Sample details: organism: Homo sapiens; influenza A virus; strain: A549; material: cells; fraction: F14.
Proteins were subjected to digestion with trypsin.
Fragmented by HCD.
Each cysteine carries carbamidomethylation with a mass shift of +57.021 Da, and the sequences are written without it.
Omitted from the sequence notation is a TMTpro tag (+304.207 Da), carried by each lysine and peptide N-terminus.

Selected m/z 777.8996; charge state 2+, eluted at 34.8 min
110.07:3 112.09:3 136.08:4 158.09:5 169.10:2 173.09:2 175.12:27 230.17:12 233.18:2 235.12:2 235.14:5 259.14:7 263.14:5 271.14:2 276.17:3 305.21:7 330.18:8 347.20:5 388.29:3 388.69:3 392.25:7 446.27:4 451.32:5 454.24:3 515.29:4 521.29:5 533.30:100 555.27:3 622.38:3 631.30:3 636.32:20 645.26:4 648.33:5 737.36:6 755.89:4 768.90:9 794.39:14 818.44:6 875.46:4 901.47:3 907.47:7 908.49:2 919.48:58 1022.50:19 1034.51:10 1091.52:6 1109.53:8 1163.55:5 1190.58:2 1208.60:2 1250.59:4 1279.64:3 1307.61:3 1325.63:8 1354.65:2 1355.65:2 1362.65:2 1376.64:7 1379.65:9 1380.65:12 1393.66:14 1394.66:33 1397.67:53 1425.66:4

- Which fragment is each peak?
  175.12: y1; 276.17: y2; 347.20: y3; 446.27: y4; 533.30: y5; 648.33: y6; 818.44: y8; 919.48: y9; 1034.51: y10; 1163.55: y11; 392.25: b1; 521.29: b2; 636.32: b3; 737.36: b4; 794.39: b5; 907.47: b6; 1022.50: b7; 1109.53: b8; 1208.60: b9; 1279.64: b10; 158.09: y1-NH3; 259.14: y2-NH3; 330.18: y3-NH3; 515.29: y5-H2O; 631.30: y6-NH3; 901.47: y9-H2O; 1091.52: b8-H2O; 1190.58: b9-H2O; 768.90: precursor-H2O++; 173.09: internal AT; 112.09: immonium R-NH3; 305.21: intact tag

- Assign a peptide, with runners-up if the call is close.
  {"SEDTGLDSVATR": "confident, 99%"}

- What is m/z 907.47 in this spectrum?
  m/z 907.47 is b6: the first 6 residues (SEDTGL), charge 1+.

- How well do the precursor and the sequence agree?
  Using the theoretical m/z of 777.9002, one obtains an error of -0.7 ppm.

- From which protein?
  Ubiquitin carboxyl-terminal hydrolase 19 (USP19, O94966, Homo sapiens), residues 434 to 445.

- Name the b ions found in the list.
  b1, b2, b3, b4, b5, b6, b7, b8, b9 and b10.